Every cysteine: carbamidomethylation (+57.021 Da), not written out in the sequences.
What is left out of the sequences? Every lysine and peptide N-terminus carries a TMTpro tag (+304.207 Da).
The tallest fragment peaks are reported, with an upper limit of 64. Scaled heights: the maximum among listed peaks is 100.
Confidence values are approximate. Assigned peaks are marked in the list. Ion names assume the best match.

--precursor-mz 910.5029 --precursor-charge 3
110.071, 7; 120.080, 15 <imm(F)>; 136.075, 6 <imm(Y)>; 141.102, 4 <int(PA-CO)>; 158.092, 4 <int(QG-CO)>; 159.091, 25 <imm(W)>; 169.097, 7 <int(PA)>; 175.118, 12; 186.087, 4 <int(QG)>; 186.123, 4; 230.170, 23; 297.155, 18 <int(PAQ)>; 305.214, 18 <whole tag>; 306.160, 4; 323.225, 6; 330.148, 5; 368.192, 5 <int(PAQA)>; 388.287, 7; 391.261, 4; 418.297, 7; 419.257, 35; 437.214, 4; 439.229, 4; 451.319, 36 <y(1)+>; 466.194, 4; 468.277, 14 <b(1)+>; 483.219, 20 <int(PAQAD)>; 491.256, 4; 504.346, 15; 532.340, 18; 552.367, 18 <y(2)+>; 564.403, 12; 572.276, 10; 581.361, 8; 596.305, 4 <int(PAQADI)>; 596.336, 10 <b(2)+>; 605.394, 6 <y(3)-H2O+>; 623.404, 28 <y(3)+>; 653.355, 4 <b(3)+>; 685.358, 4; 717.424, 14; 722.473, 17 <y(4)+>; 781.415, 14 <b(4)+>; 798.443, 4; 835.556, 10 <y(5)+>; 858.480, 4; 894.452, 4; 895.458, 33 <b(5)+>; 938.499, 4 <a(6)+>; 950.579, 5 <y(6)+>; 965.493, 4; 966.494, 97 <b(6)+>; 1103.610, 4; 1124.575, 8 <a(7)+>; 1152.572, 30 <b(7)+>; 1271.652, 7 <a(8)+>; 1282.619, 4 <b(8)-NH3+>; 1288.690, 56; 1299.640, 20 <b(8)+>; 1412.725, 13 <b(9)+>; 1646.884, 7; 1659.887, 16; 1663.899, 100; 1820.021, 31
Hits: {"YQGQNAWFLPAQADIVATK": "99%"}
Mods: only the fixed ones; Formula: C114[13C]14H195N27[15N]4O34; Mass error: +1.3 ppm; Explained intensity: 54%; Bond coverage: 15 of 18; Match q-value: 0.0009; Precursor neutral mass: 2728.487 Da; Termini: one end was not made by the enzyme; Residues whose order the peaks leave open: P10-A13

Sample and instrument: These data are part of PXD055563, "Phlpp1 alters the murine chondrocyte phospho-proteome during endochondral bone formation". In terms of species, the sample is from Mus musculus. Sample details: material: chondrocytes; extract: total protein (unenriched); fraction: 02. Digestion of the proteins employed trypsin. The mass spectrometer used for acquisition was Orbitrap Fusion Lumos.